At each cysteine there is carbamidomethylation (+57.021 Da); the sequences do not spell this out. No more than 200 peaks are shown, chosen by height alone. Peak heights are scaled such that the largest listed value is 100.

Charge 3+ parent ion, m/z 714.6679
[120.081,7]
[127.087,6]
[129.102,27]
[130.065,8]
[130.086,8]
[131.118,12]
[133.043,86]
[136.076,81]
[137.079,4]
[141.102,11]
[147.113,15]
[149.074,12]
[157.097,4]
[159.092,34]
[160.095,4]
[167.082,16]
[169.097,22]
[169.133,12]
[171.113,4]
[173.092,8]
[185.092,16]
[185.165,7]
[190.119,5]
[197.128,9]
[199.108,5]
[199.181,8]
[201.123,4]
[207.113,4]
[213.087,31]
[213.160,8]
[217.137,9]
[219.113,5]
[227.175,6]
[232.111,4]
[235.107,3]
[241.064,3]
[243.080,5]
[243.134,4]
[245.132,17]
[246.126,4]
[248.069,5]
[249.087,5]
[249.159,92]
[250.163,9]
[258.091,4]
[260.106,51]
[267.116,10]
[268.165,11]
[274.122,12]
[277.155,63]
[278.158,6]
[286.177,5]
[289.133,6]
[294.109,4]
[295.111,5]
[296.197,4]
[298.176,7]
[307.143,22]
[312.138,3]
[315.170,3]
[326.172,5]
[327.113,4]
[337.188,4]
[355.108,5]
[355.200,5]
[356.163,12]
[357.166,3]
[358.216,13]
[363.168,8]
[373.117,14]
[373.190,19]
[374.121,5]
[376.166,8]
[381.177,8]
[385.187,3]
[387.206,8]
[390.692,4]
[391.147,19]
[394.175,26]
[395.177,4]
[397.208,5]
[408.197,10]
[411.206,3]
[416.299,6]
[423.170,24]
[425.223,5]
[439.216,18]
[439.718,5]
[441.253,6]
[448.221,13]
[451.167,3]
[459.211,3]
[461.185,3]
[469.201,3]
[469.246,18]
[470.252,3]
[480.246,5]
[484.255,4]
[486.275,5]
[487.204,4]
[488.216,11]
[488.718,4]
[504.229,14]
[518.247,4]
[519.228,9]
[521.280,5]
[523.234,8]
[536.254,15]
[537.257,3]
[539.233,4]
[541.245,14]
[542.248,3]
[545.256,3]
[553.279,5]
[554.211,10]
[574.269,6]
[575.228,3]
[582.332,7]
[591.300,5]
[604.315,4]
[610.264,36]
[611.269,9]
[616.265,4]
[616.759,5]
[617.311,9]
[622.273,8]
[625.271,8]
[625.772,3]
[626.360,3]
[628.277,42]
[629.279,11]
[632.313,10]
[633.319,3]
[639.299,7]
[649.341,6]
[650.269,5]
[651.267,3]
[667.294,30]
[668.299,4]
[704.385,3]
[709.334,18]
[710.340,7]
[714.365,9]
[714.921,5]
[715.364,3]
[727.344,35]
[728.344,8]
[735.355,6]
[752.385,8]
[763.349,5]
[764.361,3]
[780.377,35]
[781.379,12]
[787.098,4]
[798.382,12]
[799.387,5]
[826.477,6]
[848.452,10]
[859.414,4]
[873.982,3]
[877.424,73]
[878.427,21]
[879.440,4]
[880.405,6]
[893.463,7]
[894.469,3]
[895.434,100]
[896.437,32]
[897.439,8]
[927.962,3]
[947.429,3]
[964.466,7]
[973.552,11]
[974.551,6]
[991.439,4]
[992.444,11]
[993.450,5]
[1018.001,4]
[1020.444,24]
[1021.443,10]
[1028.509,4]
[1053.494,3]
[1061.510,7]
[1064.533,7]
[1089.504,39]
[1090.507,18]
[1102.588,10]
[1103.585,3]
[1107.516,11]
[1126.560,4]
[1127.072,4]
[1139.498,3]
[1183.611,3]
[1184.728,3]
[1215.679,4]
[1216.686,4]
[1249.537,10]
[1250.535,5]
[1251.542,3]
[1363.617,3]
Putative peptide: unassigned
Measured neutral mass: 2140.982 Da

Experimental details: Digested with trypsin. The instrument in this experiment was Orbitrap Exploris 480; ions were fragmented by HCD.